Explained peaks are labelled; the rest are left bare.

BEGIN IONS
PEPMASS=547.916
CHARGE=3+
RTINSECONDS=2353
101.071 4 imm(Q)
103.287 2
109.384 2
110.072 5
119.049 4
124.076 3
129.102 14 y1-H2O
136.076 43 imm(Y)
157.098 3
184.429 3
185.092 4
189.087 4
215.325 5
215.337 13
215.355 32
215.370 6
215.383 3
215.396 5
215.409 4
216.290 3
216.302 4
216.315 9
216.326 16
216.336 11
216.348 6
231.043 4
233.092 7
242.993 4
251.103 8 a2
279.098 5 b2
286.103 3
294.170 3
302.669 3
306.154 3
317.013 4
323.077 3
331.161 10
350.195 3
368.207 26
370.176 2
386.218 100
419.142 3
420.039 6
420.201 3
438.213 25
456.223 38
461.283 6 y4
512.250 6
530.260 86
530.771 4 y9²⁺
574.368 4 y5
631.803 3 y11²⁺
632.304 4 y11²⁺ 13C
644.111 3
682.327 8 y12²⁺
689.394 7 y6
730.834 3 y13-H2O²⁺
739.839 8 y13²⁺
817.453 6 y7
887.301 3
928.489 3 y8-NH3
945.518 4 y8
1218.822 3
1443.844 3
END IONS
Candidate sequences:
#1 YDTSDDQQDITRGK, almost certain, 99%
Mods: none; Chemical formula: C66H104N20O29; Matched intensity: 21%; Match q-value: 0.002; Precursor neutral mass: 1640.726 Da; Termini: one end was not made by the enzyme; Order not fixed by the main ion series: S4-D5, T11-K14

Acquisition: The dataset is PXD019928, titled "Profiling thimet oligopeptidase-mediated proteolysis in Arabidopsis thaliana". The sample material stems from Arabidopsis thaliana. Conditions of this sample: strain: Col-0; material: leaf (rosette); genotype: wild type; time: 6 weeks; extract: TCA/acetone extract, SCX peptide enrichment. The digest was prepared with trypsin. The experiment used Q Exactive HF-X as its mass spectrometer.